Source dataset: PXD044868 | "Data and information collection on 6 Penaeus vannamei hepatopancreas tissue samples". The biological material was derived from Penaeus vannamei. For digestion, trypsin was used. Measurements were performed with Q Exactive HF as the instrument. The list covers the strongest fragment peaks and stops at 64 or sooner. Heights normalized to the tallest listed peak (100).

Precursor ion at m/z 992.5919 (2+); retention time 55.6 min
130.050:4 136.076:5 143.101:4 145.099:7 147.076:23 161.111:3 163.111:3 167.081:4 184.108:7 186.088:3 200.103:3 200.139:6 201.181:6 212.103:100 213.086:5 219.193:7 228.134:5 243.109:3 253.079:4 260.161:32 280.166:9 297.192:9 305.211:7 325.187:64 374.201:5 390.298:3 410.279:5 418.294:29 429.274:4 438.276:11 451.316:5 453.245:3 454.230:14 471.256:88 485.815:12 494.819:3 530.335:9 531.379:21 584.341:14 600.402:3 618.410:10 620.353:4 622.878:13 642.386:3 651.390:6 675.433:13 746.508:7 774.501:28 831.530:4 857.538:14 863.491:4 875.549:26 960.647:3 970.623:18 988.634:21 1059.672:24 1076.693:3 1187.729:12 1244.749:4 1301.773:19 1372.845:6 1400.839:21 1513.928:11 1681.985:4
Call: (itraq8)-LLSGVTIAQGGVLPNIQ
Conf.: 99%
Mods: an iTRAQ 8-plex tag on the N-terminus | Monoisotopic mass: 1983.1671 Da | Bonds covered: 16 of 16 | Observed mass: 1983.169 Da
Assigned peaks:
mz,ion
130.050,y1-NH3
147.076,y1
184.108,internal PN-CO
186.088,internal QG
200.103,internal AQ
200.139,internal NI-CO
212.103,internal PN
228.134,internal NI
243.109,internal QGG
260.161,y2
305.211,whole tag
325.187,internal LPN
374.201,y3
390.298,a1
418.294,b1
453.245,y4-H2O
454.230,y4-NH3
471.256,y4
531.379,b2
584.341,y5
600.402,b3-H2O
618.410,b3
675.433,b4
746.508,a5
774.501,b5
857.538,b6-H2O
875.549,b6
970.623,b7-H2O
988.634,b7
1059.672,b8
1187.729,b9
1244.749,b10
1301.773,b11
1372.845,a12
1400.839,b12
1513.928,b13